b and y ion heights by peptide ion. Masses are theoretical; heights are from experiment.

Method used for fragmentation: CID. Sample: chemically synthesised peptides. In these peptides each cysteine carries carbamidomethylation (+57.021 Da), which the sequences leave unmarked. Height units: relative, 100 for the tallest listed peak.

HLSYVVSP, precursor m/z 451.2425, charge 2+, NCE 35
#1 203.103=42 <y2>
#2 251.126=1 <b4 2+>
#3 251.150=1 <b2>
#4 302.171=3 <y3>
#5 338.182=1 <b3>
#6 350.195=3 <b6 2+>
#7 393.711=50 <b7 2+>
#8 401.239=1 <y4>
#9 501.246=1 <b4>
#10 564.303=1 <y5>
#11 600.314=8 <b5>
#12 651.335=1 <y6>
#13 699.382=80 <b6>
#14 764.419=1 <y7>
#15 786.414=100 <b7>

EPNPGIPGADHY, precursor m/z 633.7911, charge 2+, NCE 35
#1 182.081=1 <y1>
#2 227.103=1 <b2>
#3 319.140=1 <y2>
#4 330.143=1 <y6 2+>
#5 341.146=1 <b3>
#6 386.685=1 <y7 2+>
#7 415.196=1 <y8 2+>
#8 434.167=1 <y3>
#9 463.722=5 <y9 2+>
#10 495.220=1 <b5>
#11 505.204=1 <y4>
#12 520.743=7 <y10 2+>
#13 543.254=16 <b11 2+>
#14 562.226=44 <y5>
#15 569.270=1 <y11 2+>
#16 608.304=4 <b6>
#17 659.278=100 <y6>
#18 772.362=3 <y7>
#19 829.384=2 <y8>
#20 833.415=1 <b9>
#21 926.437=7 <y9>
#22 948.442=1 <b10>
#23 1040.480=1 <y10>
#24 1085.501=3 <b11>
#25 1137.532=1 <y11>

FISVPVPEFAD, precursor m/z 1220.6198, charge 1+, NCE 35
#1 352.150=1 <y3>
#2 447.260=1 <b4>
#3 544.313=3 <b5>
#4 578.246=86 <y5>
#5 643.381=2 <b6>
#6 677.314=2 <y6>
#7 774.367=100 <y7>
#8 869.477=3 <b8>
#9 873.435=14 <y8>
#10 960.467=8 <y9>
#11 1016.545=1 <b9>
#12 1073.551=1 <y10>
#13 1087.582=5 <b10>

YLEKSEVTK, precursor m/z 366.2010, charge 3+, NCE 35
#1 124.584=1 <y2 2+>
#2 147.113=3 <y1>
#3 174.118=1 <y3 2+>
#4 238.639=1 <y4 2+>
#5 277.155=26 <b2>
#6 282.155=2 <y5 2+>
#7 311.166=1 <b5 2+>
#8 346.203=7 <y6 2+>
#9 347.229=7 <y3>
#10 375.687=1 <b6 2+>
#11 406.197=1 <b3>
#12 410.724=82 <y7 2+>
#13 425.221=1 <b7 2+>
#14 467.266=100 <y8 2+>
#15 475.745=1 <b8 2+>
#16 476.271=2 <y4>
#17 534.292=1 <b4>
#18 563.304=7 <y5>
#19 621.324=1 <b5>
#20 691.398=2 <y6>
#21 750.367=1 <b6>
#22 820.441=1 <y7>
#23 849.435=1 <b7>

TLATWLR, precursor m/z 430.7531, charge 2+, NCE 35
#1 175.119=2 <y1>
#2 215.139=39 <b2>
#3 286.176=8 <b3>
#4 288.169=3 <y4 2+>
#5 288.203=3 <y2>
#6 323.687=1 <y5 2+>
#7 380.229=1 <y6 2+>
#8 387.224=4 <b4>
#9 474.282=8 <y3>
#10 573.303=1 <b5>
#11 575.330=17 <y4>
#12 646.367=100 <y5>
#13 686.387=1 <b6>
#14 759.451=1 <y6>

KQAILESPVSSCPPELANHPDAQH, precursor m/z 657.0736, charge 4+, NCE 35
#1 221.145=1 <b4 2+>
#2 235.442=1 <y6 3+>
#3 257.161=1 <b2>
#4 284.130=7 <y5 2+>
#5 284.135=7 <y2>
#6 328.198=2 <b3>
#7 342.208=3 <b6 2+>
#8 355.172=6 <y3>
#9 377.844=1 <y10 3+>
#10 385.724=2 <b7 2+>
#11 410.195=3 <y11 3+>
#12 434.250=7 <b8 2+>
#13 441.282=9 <b4>
#14 442.546=42 <y12 3+>
#15 445.199=2 <y8 2+>
#16 470.199=21 <y4>
#17 483.785=24 <b9 2+>
#18 495.889=30 <y13 3+>
#19 501.741=4 <y9 2+>
#20 524.900=17 <y14 3+>
#21 527.301=22 <b10 2+>
#22 553.911=41 <y15 3+>
#23 554.366=17 <b5>
#24 566.263=3 <y10 2+>
#25 567.252=12 <y5>
#26 570.817=13 <b11 2+>
#27 614.789=18 <y11 2+>
#28 619.285=55 <y17 3+>
#29 648.295=100 <y18 3+>
#30 663.315=43 <y12 2+>
#31 683.409=14 <b6>
#32 687.014=3 <b19 3+>
#33 691.309=3 <y19 3+>
#34 699.358=4 <b13 2+>
#35 704.311=4 <y6>
#36 719.365=2 <b20 3+>
#37 729.004=10 <y20 3+>
#38 743.331=52 <y13 2+>
#39 747.885=2 <b14 2+>
#40 757.707=5 <b21 3+>
#41 766.699=3 <y21 3+>
#42 770.441=27 <b7>
#43 781.386=3 <b22 3+>
#44 786.847=72 <y14 2+>
#45 790.378=11 <y22 3+>
#46 812.406=35 <b15 2+>
#47 818.354=7 <y7>
#48 824.073=4 <b23 3+>
#49 830.363=73 <y15 2+>
#50 868.948=5 <b16 2+>
#51 879.897=6 <y16 2+>
#52 889.391=3 <y8>
#53 904.467=4 <b17 2+>
#54 928.423=7 <y17 2+>
#55 961.488=1 <b18 2+>
#56 966.562=18 <b9>
#57 1002.475=2 <y9>
#58 1036.461=1 <y19 2+>
#59 1053.594=7 <b10>
#60 1078.544=1 <b20 2+>
#61 1131.518=1 <y10>
#62 1140.626=3 <b11>
#63 1171.576=5 <b22 2+>
#64 1185.063=1 <y22 2+>
#65 1228.571=1 <y11>
#66 1300.657=5 <b12>
#67 1485.654=1 <y13>

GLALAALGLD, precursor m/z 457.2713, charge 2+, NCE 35
#1 134.045=2 <y1>
#2 171.113=3 <b2>
#3 242.150=5 <b3>
#4 247.129=2 <y2>
#5 304.150=16 <y3>
#6 355.234=25 <b4>
#7 417.234=66 <y4>
#8 426.271=85 <b5>
#9 488.271=100 <y5>
#10 497.308=78 <b6>
#11 559.309=46 <y6>
#12 610.392=25 <b7>
#13 667.414=2 <b8>
#14 672.393=2 <y7>
#15 743.430=2 <y8>
#16 780.498=24 <b9>